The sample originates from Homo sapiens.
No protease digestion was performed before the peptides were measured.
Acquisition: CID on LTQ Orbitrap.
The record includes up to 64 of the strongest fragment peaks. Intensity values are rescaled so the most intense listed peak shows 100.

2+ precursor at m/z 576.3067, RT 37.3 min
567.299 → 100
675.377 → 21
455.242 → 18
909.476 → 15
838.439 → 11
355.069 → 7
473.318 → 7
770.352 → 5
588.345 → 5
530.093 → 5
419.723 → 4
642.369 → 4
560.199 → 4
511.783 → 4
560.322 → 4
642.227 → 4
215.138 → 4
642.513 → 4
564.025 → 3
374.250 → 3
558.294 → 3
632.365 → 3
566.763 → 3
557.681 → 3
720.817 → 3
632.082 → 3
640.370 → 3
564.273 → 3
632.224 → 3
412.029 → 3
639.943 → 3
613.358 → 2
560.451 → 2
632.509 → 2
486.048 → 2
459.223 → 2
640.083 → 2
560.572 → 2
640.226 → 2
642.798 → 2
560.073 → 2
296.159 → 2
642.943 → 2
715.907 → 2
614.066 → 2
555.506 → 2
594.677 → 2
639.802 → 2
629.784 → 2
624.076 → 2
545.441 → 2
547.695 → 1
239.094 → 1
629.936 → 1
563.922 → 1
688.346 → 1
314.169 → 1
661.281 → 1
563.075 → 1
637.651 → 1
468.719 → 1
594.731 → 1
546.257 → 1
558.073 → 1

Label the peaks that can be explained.
215.14 (a2) | 296.16 (b3-H2O) | 314.17 (b3) | 374.25 (y3) | 419.72 (y7²⁺) | 455.24 (y8²⁺) | 459.22 (b4-H2O) | 473.32 (y4) | 511.78 (y9²⁺) | 546.26 (b5-H2O) | 567.30 (p-H2O²⁺) | 588.35 (y5) | 661.28 (b6-H2O) | 675.38 (y6) | 838.44 (y7) | 909.48 (y8)

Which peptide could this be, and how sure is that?
EIAYSDVAKR
Probability: 0.99